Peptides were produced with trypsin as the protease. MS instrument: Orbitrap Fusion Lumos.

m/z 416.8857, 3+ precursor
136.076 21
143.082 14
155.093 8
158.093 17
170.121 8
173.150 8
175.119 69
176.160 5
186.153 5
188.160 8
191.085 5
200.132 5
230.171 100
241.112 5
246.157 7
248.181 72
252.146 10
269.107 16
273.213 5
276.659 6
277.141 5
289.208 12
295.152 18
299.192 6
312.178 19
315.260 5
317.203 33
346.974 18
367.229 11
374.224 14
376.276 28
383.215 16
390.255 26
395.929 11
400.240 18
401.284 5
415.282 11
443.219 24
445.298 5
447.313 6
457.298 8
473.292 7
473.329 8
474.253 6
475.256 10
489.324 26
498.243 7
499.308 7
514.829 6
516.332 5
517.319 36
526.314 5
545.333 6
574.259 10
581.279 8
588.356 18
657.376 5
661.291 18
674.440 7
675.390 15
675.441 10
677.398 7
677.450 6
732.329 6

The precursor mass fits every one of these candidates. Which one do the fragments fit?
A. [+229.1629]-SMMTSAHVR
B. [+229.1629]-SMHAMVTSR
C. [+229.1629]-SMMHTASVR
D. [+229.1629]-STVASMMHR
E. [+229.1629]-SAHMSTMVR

Result: D, [+229.1629]-STVASMMHR.

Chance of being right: 0.99
Assigned peaks: 158.093 (y1-17), 175.119 (y1), 230.171 (tag ion), 241.112 (int MH-28), 269.107 (int MH), 289.208 (a1), 295.152 (y2-17), 312.178 (y2), 317.203 (b1), 390.255 (a2), 400.240 (b2-18), 443.219 (y3), 489.324 (a3), 499.308 (b3-18), 517.319 (b3), 574.259 (y4), 588.356 (b4), 657.376 (b5-18), 661.291 (y5), 675.390 (b5), 732.329 (y6)